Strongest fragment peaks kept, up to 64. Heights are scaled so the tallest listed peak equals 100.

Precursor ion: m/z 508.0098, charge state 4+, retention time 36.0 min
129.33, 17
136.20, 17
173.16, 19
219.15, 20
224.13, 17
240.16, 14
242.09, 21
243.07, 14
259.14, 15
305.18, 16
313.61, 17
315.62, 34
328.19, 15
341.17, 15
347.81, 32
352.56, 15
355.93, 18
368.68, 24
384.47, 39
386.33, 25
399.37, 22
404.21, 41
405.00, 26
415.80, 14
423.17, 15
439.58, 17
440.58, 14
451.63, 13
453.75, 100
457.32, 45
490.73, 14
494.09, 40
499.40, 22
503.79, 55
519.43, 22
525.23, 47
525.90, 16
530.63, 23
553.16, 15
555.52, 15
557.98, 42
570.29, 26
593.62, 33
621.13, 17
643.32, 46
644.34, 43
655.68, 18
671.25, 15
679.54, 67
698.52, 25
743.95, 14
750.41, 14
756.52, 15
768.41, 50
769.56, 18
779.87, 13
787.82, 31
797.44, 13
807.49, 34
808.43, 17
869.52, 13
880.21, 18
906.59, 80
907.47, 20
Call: LHRSELAVPGSNPTFM[+15.9949]EK
Est. probability: 99%
Lower-ranked matches: none
Precursor mass error: +0.1 ppm | Backbone bonds with an ion: 7 of 17 | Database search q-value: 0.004 | Source protein: CoA ester lyase (mclA, P71503) | Precursor neutral mass: 2028.010 Da | Residues whose order the peaks leave open: L1-H2, R3-A7, P9-N12, M16-K18
Peak labels: 259.14 [y2-NH3], 404.21 [b7^2], 423.17 [y3], 453.75 [b8^2 or b13^3], 503.79 [p-H2O^4], 570.29 [y4], 593.62 [y16^3], 671.25 [y5], 750.41 [y6-H2O], 768.41 [y6], 769.56 [y6 M+1], 807.49 [b7], 808.43 [b7 M+1], 906.59 [b8], 907.47 [b8 M+1]

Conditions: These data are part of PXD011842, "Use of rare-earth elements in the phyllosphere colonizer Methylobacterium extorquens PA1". Organism: Methylorubrum extorquens PA1. Sample details: strain: PA1; material: bacterial cells. Proteolysis: trypsin. Instrument: Orbitrap Fusion, HCD. Expect fragment mass errors of up to 0.5 m/z.